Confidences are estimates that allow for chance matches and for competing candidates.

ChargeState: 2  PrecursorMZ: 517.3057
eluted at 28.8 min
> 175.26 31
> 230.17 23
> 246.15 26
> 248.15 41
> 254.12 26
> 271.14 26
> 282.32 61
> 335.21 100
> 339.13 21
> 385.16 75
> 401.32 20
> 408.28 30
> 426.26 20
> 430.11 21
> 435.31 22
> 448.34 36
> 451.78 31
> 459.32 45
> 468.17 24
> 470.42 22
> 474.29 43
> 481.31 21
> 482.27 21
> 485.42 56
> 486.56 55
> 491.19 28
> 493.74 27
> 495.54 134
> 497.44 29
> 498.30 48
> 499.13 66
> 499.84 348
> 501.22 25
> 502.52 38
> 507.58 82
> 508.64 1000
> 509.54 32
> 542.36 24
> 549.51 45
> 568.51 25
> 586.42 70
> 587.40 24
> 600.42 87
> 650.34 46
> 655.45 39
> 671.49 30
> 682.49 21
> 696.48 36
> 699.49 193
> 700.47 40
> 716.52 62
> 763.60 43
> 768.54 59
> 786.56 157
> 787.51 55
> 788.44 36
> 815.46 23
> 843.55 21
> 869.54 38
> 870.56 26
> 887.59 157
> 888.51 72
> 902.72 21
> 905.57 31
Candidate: NRTLTLSTK (confidence 0.99)
PTMs: none
Precursor error: +4.0 ppm
Share of listed intensity explained: 52%
Bond coverage: 6 of 8
Protein's organism: Acidithiobacillus caldus
Observed mass: 1032.597 Da
Residues the ladder does not order: N1-R2, T3-L4
Fragment annotation: 335.21 [y3]; 448.34 [y4]; 485.42 [b4]; 508.64 [precursor-H2O++]; 549.51 [y5]; 568.51 [b5-H2O]; 586.42 [b5]; 587.40 [b5 M+1]; 682.49 [b6-NH3]; 699.49 [b6]; 700.47 [b6 M+1]; 763.60 [y7]; 768.54 [b7-H2O]; 786.56 [b7]; 787.51 [b7 M+1]; 869.54 [b8-H2O]; 887.59 [b8]; 888.51 [b8 M+1]

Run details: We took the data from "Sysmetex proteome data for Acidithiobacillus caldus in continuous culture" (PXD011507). Sample species: Acidithiobacillus caldus. The proteins had been digested by trypsin. Measured on LTQ Orbitrap Elite (CID). Fragment m/z values are accurate only to about 0.5.